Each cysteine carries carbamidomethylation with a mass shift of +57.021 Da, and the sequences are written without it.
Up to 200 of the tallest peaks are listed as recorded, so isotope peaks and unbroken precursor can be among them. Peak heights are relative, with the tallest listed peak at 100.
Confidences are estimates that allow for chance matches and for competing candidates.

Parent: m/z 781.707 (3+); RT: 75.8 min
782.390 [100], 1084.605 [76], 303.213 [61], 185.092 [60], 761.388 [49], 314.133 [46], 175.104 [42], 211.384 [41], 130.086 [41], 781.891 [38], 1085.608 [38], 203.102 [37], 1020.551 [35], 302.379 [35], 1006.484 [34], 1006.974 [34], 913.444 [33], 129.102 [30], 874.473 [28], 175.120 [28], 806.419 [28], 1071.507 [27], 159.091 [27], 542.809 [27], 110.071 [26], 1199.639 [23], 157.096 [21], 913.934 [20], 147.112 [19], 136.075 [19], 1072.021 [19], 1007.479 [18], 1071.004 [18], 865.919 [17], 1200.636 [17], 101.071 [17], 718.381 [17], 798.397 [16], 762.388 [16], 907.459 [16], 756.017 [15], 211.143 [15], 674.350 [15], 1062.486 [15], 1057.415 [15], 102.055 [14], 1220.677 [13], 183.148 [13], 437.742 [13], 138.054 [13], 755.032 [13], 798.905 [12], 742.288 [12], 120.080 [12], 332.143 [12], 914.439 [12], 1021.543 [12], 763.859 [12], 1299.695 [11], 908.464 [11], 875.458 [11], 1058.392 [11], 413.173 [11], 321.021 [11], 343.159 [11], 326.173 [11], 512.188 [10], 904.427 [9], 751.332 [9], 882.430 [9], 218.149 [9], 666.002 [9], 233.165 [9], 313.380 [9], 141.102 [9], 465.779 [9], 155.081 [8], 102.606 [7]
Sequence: TTEWTECHVDPLLSQQDKR
Estimated confidence: very strong
Next best: nothing close
Modifications: only the fixed ones | Calculated mass: 2342.0961 Da | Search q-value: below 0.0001 | Residues whose order the peaks leave open: T5-E6, H8-V9, P11-L12, Q15-D17
What each peak is: 1084.605: y9, 303.213: y2, 185.092: b2-H2O, 761.388: y6, 314.133: b3-H2O, 175.104: a2, 1085.608: y9 iso1, 203.102: b2, 1006.484: y16++, 1006.974: y16++ iso1, 913.444: y15++, 874.473: y7, 175.120: y1, 1071.507: y17++ iso1, 159.091: imm. W, 542.809: y9++, 110.071: imm. H, 1199.639: y10, 913.934: y15++ iso1, 1072.021: y17++ iso2, 1007.479: y16++ iso2, 1071.004: y17++, 1200.636: y10 iso1, 101.071: imm. Q, 718.381: y12++, 798.397: y13++, 762.388: y6 iso1, 211.143: internal PL, 674.350: y5, 1062.486: y17-NH3++, 102.055: imm. E, 183.148: internal PL-CO, 437.742: y7++, 798.905: y13++ iso1, 332.143: b3, 914.439: y15++ iso2, 326.173: internal DPL, 512.188: internal CHVD, 904.427: y15-H2O++
Looks chimeric with: VDQSILTGESVSVTK/2 at m/z 781.92, with 147.112: y1, 343.159: b3, 806.419: y8, 907.459: y9, 1020.551: y10, 1220.677: y12

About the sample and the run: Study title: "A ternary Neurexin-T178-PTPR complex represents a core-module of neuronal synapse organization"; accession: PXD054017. Species listed for the study: Mus musculus and Rattus norvegicus. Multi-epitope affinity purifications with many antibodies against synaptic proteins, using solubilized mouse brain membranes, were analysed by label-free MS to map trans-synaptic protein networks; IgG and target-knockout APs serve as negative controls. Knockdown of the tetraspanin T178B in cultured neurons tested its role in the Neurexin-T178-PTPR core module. Conditions of this sample: material: brain membrane fraction; treatment: none (input membranes); method: Q Exactive HF-X, HCD top25. For digestion, trypsin was used. MS2 fragmentation method: HCD.